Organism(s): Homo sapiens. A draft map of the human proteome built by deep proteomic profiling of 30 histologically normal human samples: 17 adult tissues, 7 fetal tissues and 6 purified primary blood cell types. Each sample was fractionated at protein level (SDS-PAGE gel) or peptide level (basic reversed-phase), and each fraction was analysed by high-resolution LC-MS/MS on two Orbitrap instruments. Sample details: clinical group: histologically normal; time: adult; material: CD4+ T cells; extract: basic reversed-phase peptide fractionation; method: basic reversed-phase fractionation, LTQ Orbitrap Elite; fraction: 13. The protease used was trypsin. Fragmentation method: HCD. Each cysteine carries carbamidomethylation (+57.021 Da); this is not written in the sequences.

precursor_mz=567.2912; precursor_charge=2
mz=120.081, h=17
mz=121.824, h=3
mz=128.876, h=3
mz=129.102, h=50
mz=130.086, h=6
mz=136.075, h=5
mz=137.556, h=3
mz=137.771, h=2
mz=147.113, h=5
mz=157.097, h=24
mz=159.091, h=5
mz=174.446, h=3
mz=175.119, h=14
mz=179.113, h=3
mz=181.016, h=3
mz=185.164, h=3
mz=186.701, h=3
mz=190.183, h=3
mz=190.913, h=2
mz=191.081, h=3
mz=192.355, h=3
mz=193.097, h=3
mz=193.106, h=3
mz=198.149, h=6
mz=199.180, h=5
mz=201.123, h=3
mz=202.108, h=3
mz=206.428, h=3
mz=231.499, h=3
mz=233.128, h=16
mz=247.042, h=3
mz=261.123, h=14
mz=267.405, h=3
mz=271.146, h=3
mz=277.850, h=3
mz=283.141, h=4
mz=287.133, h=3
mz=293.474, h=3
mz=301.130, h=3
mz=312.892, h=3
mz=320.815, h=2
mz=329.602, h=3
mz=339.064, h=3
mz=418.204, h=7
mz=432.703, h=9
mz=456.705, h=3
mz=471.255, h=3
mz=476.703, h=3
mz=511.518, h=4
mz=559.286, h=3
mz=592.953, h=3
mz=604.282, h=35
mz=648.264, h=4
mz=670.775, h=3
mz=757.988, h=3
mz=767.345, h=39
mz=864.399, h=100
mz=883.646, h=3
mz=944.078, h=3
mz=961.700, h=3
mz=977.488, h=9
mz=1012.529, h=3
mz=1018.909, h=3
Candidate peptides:
- [Carbamyl]-LLPYWNER (prob. 0.99)
Molecular formula: C53H76N14O14 | Calculated mass: 1132.5665 Da | Bonds covered: 6 of 7 | Species: Homo sapiens | Neutral mass: 1132.568 Da | Residues whose order the peaks leave open: N6-E7
Fragment matches: 129.102 -> a1 | 136.075 -> imm. Y | 157.097 -> b1 | 159.091 -> imm. W | 175.119 -> y1 | 233.128 -> internal PY-28 | 261.123 -> internal PY | 287.133 -> y2-17 | 301.130 -> internal WN | 418.204 -> y3 | 432.703 -> y6(2+) | 604.282 -> y4 | 767.345 -> y5 | 864.399 -> y6 | 977.488 -> y7